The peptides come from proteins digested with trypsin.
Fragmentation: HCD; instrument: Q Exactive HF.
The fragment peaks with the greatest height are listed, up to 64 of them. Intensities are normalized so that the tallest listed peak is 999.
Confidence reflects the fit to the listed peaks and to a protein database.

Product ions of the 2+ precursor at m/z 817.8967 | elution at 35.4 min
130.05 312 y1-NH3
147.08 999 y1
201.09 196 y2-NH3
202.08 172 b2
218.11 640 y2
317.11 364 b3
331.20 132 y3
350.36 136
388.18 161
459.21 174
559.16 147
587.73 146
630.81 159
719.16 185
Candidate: SNDVAGDGTTTATILAQ [good]
Chemical formula: C66H111N19O29; Precursor error: -0.4 ppm; Cleavages seen: 5 of 16; Neutral mass: 1633.779 Da; Termini: one end was not made by the enzyme